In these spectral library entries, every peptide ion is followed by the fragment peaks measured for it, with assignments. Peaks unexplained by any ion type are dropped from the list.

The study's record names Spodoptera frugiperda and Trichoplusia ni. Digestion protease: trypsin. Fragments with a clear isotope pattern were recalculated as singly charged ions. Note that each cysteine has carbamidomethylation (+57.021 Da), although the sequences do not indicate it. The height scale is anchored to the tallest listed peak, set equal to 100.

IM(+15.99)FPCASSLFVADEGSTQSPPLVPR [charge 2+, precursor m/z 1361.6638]
120.081 8 imm. F
133.043 6 imm. C(cam)
175.119 21 y1
197.129 6 b2-CH4SO
230.096 8 int(PC-CO)
245.128 6 int(FP)
258.090 23 int(PC)
261.127 47 b2
272.172 85 y2
329.127 40 int(PCA)
344.197 6 b3-CH4SO
371.239 19 y3
405.158 10 int(FPC)
407.267 6 int(PPLV)
408.194 19 b3
416.160 31 int(PCAS)
476.195 6 int(FPCA)
503.191 7 int(PCASS)
581.379 13 y5
616.275 10 int(PCASSL)
661.402 6 y6-NH3
678.429 92 y6
736.323 8 b6
765.464 28 y7
893.523 8 y8
994.574 10 y9
1081.600 8 y10
1138.621 35 y11
1267.665 45 y12
1382.689 45 y13
1453.727 100 y14
1552.796 53 y15
1699.860 61 y16
1812.963 7 y17
1899.999 10 y18
1987.009 12 y19
2058.037 8 y20
2315.117 10 y22
Chance of being right: 0.99

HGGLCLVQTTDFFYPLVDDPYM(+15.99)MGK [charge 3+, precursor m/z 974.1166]
110.072 6 imm. H
120.081 100 imm. F
129.103 6 y1-H2O
136.076 48 imm. Y
147.113 6 y1
183.149 34 int(PL-CO)
204.134 10 y2
211.144 32 int(PL)
228.135 5 int(VQ)
230.115 4 int(QT)
233.129 6 int(YP-CO)
261.125 9 int(YP)
267.149 4 int(FF-CO)
295.142 4 int(FF)
300.119 6 int(TTD-H2O)
310.213 7 int(PLV)
318.129 8 int(TTD)
335.175 10 y3
364.150 4 int(TDF)
365.193 7 b4
408.158 10 int(PYM(+15.99))
418.212 6 y4-CH4SO
425.241 11 int(PLVD)
446.189 12 int(QTTD)
482.212 9 y4
540.267 16 int(PLVDD)
610.314 7 a6
638.307 27 b6
678.328 48 y6-CH4SO
709.381 9 a7
737.376 62 b7
742.326 61 y6
793.353 8 y7-CH4SO
857.353 12 y7
865.434 33 b8
908.381 10 y8-CH4SO
948.467 6 b9-H2O
966.479 8 b9
972.380 11 y8
1007.454 10 y9-CH4SO
1071.449 19 y9
1164.550 16 b11-H2O
1182.557 38 b11
1217.588 37 y11-CH4SO
1281.588 49 y11
1301.633 5 a12
1311.618 7 b12-H2O
1329.627 29 b12
1448.697 5 a13
1476.696 16 b13
1639.759 8 b14
Chance of being right: 0.95

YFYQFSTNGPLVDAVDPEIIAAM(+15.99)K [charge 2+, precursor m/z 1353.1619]
120.081 26 imm. F
129.102 12 y1-H2O
136.076 72 imm. Y
147.113 11 y1
211.144 8 int(PL)
227.103 20 int(PE)
230.149 11 y2-CH4SO
276.135 15 y2-H2O
283.144 84 a2
292.129 69 int(YQ)
294.148 36 y2
301.187 17 y3-CH4SO
311.139 98 b2
340.187 29 int(PEI)
342.130 13 int(DPE)
365.184 46 y3
372.224 44 y4-CH4SO
436.222 65 y4
439.197 46 int(FYQ)
453.271 15 int(PEII)
474.202 23 b3
485.309 27 y5-CH4SO
524.309 14 int(PEIIA)
549.308 38 y5
586.265 11 int(FYQF)
598.392 11 y6-CH4SO
602.260 16 b4
662.397 9 y6
721.333 9 a5
749.325 15 b5
824.488 100 y8-CH4SO
888.486 95 y8
939.516 26 y9-CH4SO
1003.516 22 y9
1102.573 8 y10
1173.614 11 y11
1224.646 26 y12-CH4SO
1288.647 26 y12
1533.857 8 y15-CH4SO
Chance of being right: 0.99